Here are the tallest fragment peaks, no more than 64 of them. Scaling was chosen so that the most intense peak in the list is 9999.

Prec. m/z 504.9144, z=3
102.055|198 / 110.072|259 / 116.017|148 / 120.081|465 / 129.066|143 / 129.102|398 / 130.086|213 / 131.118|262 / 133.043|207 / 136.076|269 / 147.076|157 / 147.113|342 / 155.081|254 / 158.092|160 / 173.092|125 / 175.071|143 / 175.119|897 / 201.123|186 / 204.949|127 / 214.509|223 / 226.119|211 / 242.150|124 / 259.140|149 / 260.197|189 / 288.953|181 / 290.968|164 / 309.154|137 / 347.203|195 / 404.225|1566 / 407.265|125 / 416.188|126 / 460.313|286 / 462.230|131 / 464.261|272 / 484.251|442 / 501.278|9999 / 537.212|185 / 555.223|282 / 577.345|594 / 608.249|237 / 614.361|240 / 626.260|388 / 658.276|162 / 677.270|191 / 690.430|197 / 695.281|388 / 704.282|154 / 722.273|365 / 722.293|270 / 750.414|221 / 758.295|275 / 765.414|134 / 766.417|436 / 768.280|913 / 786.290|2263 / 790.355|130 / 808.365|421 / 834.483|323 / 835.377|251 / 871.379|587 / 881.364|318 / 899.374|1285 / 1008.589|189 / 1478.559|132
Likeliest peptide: (+42.01)-EM(+15.99)VHAC(+57.02)LLPGATR - fair; or (+42.01)-EMVH(+15.99)AC(+57.02)LLPGATR - speculative
The doubt is over which residue is modified.
Ions assigned under the best match: y_1 = 175.119; y_3 = 347.203; y_4 = 404.225; y_5 = 501.278; y_6 = 614.361; b_4 = 555.223; b_5 = 626.260; b_6 = 786.290; b_7 = 899.374; y_1-NH3 = 158.092; y_2-NH3 = 259.140; y_5-NH3 = 484.251; b_4-H2O = 537.212; b_5-H2O = 608.249; b_6-CH4SO = 722.293; b_6-H2O = 768.280; b_7-CH4SO = 835.377; b_7-H2O = 881.364; a_6 = 758.295; a_7 = 871.379; int(GA) = 129.066; int(PG) = 155.081; int(AT) = 173.092; int(PGA) = 226.119; Imm-E = 102.055; Imm-H = 110.072; Imm-C(cam) = 133.043

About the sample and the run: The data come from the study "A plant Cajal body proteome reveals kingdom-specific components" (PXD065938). This one is from Nicotiana benthamiana. Sample details: material: leaf; extract: streptavidin-enriched biotinylated proteins; treatment: biotin labelling; method: Q Exactive HF, top7; pooled peak list. Protein cleavage by trypsin. The peak lists were processed by MaxQuant, which moves fragments of known charge to their 1+ m/z.